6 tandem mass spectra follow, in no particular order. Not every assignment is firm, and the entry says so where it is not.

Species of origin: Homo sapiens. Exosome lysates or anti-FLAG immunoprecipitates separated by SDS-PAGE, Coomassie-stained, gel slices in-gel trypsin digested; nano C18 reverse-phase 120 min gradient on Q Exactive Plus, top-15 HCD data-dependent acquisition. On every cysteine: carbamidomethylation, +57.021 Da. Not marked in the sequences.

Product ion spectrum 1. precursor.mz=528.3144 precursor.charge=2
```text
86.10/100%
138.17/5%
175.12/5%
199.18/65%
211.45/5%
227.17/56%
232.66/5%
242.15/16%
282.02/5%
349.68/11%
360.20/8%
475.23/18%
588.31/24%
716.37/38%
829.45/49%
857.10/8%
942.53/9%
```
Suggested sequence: no reliable match

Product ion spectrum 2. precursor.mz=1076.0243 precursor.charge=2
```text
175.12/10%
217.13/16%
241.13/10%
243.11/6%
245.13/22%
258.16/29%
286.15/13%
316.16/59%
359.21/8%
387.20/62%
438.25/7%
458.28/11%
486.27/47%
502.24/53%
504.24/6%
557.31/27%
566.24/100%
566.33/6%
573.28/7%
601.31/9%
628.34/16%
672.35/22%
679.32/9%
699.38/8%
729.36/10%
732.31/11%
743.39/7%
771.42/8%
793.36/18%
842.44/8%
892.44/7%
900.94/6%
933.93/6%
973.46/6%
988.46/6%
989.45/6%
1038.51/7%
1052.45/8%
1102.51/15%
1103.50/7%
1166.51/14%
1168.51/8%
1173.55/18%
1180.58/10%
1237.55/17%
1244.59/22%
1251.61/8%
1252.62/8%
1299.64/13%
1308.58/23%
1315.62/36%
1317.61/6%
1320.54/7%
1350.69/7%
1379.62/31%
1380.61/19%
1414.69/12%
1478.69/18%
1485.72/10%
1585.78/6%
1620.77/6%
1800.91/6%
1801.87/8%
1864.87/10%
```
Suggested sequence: WVPFAAVAAANCVNIPM[+15.9949]M[+15.9949]R selected as M+1 [99%]
Calculated mass: 2149.0271 Da
Share of listed intensity explained: 75%
Peak annotations:
```text
175.12/10% (y1)
217.13/16% (?)
241.13/10% (?)
243.11/6% (?)
245.13/22% (?)
258.16/29% (a2)
286.15/13% (b2)
316.16/59% (int PFA)
359.21/8% (?)
387.20/62% (int PFAA)
438.25/7% (?)
458.28/11% (?)
486.27/47% (int PFAAV)
502.24/53% (y4-CH4SO)
504.24/6% (?)
557.31/27% (int PFAAVA)
566.24/100% (y4)
566.33/6% (?)
573.28/7% (?)
601.31/9% (b5)
628.34/16% (?)
672.35/22% (b6)
679.32/9% (y5)
699.38/8% (?)
729.36/10% (y6-CH4SO)
732.31/11% (?)
743.39/7% (?)
771.42/8% (b7)
793.36/18% (y6)
842.44/8% (b8)
892.44/7% (y7)
900.94/6% (?)
933.93/6% (?)
973.46/6% (?)
988.46/6% (y8-CH4SO)
989.45/6% (y8-CH4SO M+1)
1038.51/7% (?)
1052.45/8% (y8)
1102.51/15% (y9-CH4SO)
1103.50/7% (y9-CH4SO M+1)
1166.51/14% (y9)
1168.51/8% (?)
1173.55/18% (y10-CH4SO)
1180.58/10% (?)
1237.55/17% (y10)
1244.59/22% (y11-CH4SO)
1251.61/8% (?)
1252.62/8% (?)
1299.64/13% (?)
1308.58/23% (y11)
1315.62/36% (y12-CH4SO)
1317.61/6% (?)
1320.54/7% (?)
1350.69/7% (?)
1379.62/31% (y12)
1380.61/19% (y12 M+1)
1414.69/12% (y13-CH4SO)
1478.69/18% (y13)
1485.72/10% (y14-CH4SO)
1585.78/6% (?)
1620.77/6% (y15)
1800.91/6% (?)
1801.87/8% (?)
1864.87/10% (y17)
```

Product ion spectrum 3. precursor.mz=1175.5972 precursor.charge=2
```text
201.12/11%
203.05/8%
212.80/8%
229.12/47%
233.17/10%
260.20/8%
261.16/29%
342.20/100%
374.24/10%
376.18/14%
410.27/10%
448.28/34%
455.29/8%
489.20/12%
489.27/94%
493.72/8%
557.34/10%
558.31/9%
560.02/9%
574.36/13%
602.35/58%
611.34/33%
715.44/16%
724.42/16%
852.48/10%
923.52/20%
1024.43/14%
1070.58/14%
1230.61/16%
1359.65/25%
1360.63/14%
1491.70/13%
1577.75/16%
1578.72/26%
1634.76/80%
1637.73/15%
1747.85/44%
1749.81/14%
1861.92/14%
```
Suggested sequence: DLIFLIGSMECFAQLYSTLK selected as M+1 [99%]
Calculated mass: 2348.1796 Da
Share of listed intensity explained: 77%
Peak annotations:
```text
201.12/11% (a2)
203.05/8% (?)
212.80/8% (?)
229.12/47% (b2)
233.17/10% (int IF-CO)
260.20/8% (y2)
261.16/29% (int IF)
342.20/100% (b3)
374.24/10% (int LIF)
376.18/14% (?)
410.27/10% (?)
448.28/34% (y4)
455.29/8% (?)
489.20/12% (?)
489.27/94% (b4)
493.72/8% (?)
557.34/10% (?)
558.31/9% (?)
560.02/9% (?)
574.36/13% (a5)
602.35/58% (b5)
611.34/33% (y5)
715.44/16% (b6)
724.42/16% (y6)
852.48/10% (y7)
923.52/20% (y8)
1024.43/14% (?)
1070.58/14% (y9)
1230.61/16% (y10)
1359.65/25% (y11)
1360.63/14% (?)
1491.70/13% (?)
1577.75/16% (y13)
1578.72/26% (?)
1634.76/80% (y14)
1637.73/15% (?)
1747.85/44% (y15)
1749.81/14% (?)
1861.92/14% (?)
```

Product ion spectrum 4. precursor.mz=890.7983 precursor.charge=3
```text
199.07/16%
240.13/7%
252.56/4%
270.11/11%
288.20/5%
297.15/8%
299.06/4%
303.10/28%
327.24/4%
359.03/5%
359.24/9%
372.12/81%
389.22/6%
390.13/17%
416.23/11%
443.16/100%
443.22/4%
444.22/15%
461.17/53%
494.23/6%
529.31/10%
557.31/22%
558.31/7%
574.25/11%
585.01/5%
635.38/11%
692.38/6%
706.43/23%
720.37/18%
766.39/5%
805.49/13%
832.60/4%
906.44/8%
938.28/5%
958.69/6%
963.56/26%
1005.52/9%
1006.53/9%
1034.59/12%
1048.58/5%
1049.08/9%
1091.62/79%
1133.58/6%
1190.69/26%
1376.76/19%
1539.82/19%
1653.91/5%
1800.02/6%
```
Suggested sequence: [+42.0106]-MESALPAAGFLYWVGAGTVAYLALR selected as M+1 [99%]
Calculated mass: 2668.3723 Da
Share of listed intensity explained: 79%
Peak annotations:
```text
199.07/16% (?)
240.13/7% (int PAA)
252.56/4% (?)
270.11/11% (?)
288.20/5% (y2)
297.15/8% (int PAAG)
299.06/4% (?)
303.10/28% (b2)
327.24/4% (?)
359.03/5% (?)
359.24/9% (y3)
372.12/81% (b3-H2O)
389.22/6% (int AGFL)
390.13/17% (b3)
416.23/11% (?)
443.16/100% (b4-H2O)
443.22/4% (?)
444.22/15% (int PAAGF)
461.17/53% (b4)
494.23/6% (?)
529.31/10% (?)
557.31/22% (int PAAGFL)
558.31/7% (int PAAGFL M+1)
574.25/11% (b5)
585.01/5% (?)
635.38/11% (y5)
692.38/6% (?)
706.43/23% (y6)
720.37/18% (?)
766.39/5% (?)
805.49/13% (y7)
832.60/4% (?)
906.44/8% (?)
938.28/5% (?)
958.69/6% (?)
963.56/26% (y9)
1005.52/9% (?)
1006.53/9% (?)
1034.59/12% (y10)
1048.58/5% (y20²⁺)
1049.08/9% (y20²⁺ M+1)
1091.62/79% (y11)
1133.58/6% (?)
1190.69/26% (y12)
1376.76/19% (y13)
1539.82/19% (y14)
1653.91/5% (?)
1800.02/6% (y16)
```

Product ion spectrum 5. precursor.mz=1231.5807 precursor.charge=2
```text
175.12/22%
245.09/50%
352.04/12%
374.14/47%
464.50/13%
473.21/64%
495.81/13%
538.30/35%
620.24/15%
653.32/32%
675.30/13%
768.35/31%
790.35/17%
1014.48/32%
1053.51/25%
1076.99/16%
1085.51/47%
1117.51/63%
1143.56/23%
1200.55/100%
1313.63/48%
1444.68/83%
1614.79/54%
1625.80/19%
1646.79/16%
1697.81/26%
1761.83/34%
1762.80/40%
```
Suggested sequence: AGVPM[+15.9949]EVM[+15.9949]GLMLGEFVDDYTVR selected as M+1 [99%]
Calculated mass: 2460.1375 Da
Share of listed intensity explained: 79%
Peak annotations:
```text
175.12/22% (y1)
245.09/50% (int PM[+15.9949])
352.04/12% (?)
374.14/47% (int PM[+15.9949]E)
464.50/13% (?)
473.21/64% (int VPM[+15.9949]E)
495.81/13% (?)
538.30/35% (y4)
620.24/15% (int PM[+15.9949]EVM[+15.9949])
653.32/32% (y5)
675.30/13% (?)
768.35/31% (y6)
790.35/17% (?)
1014.48/32% (y8)
1053.51/25% (?)
1076.99/16% (?)
1085.51/47% (y19-CH4SO²⁺)
1117.51/63% (y19²⁺)
1143.56/23% (?)
1200.55/100% (y10)
1313.63/48% (y11)
1444.68/83% (y12)
1614.79/54% (y14)
1625.80/19% (?)
1646.79/16% (?)
1697.81/26% (y15-CH4SO)
1761.83/34% (y15)
1762.80/40% (?)
```

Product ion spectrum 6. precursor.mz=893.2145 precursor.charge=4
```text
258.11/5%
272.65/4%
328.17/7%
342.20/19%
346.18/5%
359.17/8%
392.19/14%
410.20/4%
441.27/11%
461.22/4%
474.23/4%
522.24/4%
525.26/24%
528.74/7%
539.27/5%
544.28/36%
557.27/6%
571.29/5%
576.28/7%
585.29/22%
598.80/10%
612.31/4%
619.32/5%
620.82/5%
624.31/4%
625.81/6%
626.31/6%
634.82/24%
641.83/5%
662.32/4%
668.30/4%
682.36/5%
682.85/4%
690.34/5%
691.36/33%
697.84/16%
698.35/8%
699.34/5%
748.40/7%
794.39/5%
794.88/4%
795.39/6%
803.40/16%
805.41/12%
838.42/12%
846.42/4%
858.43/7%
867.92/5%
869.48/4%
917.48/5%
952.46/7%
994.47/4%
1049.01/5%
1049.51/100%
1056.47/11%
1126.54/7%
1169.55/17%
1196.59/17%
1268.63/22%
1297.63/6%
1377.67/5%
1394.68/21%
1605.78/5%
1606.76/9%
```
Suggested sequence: no confident match